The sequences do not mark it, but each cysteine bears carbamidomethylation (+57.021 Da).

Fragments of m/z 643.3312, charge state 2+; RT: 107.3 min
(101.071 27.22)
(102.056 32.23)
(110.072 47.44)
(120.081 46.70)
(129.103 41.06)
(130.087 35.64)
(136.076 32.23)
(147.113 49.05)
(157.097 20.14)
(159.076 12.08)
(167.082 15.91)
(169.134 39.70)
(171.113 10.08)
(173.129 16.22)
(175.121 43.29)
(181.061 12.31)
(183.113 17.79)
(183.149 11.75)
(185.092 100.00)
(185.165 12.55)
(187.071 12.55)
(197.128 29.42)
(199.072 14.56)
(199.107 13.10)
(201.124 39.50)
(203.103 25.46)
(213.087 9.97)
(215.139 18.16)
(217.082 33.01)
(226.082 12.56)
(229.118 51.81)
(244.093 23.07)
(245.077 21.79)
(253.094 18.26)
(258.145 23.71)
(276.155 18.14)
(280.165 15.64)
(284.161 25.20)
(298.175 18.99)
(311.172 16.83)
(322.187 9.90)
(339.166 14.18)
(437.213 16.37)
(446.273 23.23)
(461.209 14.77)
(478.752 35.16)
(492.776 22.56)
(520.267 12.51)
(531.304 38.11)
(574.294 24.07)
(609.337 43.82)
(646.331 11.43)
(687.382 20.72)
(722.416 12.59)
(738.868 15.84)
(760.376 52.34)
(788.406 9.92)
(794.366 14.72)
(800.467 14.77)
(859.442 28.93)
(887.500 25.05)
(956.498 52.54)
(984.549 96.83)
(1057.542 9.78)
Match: LDTPVNDGLWR, probability 99%
Formula: C57H88N16O18; Monoisotopic mass: 1284.6463 Da; Precursor mass error: +1.2 ppm; Backbone bonds with an ion: 7 of 10; Precursor neutral mass: 1284.648 Da; Residues the ladder does not order: L1-D2, G8-W10
Assignments:
956.498 y8
760.376 y6
229.118 b2
175.121 y1
201.124 a2
531.304 y4
478.752 y8^2+
859.442 y7
298.175 int(TPV)
311.172 int(PVN)
280.165 int(TPV-18)
794.366 b8-18
520.267 y9-18^2+
646.331 y5
1057.542 y9

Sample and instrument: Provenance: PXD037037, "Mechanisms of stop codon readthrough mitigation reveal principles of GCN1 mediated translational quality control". Species in the dataset: Caenorhabditis elegans and Homo sapiens. Digested with trypsin. These are HCD spectra acquired on Q Exactive HF.